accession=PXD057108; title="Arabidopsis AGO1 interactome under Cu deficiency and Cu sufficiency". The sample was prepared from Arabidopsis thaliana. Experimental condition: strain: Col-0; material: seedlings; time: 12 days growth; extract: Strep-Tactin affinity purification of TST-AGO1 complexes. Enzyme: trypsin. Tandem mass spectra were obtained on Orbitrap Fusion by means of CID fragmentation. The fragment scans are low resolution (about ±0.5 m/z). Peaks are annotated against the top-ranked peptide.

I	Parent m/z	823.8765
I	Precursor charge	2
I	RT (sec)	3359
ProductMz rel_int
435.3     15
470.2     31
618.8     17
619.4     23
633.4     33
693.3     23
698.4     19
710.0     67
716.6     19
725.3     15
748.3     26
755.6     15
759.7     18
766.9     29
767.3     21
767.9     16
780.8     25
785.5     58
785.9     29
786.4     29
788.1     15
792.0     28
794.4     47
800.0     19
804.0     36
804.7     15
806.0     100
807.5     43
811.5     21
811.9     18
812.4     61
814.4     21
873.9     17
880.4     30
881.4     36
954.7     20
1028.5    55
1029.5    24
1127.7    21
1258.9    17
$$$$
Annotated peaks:
619.4 → b6
693.3 → y6
748.3 → b7-H2O
794.4 → y7
881.4 → y8
1028.5 → y9
1029.5 → y9 M+1
1127.7 → y10
Assignment: GMSIMVFSTDESTNK
Reliability: high
Other candidates: none in contention
Precursor mass error: +3.5 ppm | Explained intensity: 22% | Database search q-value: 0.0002 | Measured neutral mass: 1645.738 Da | Residues the ladder does not order: G1-M5, D10-K15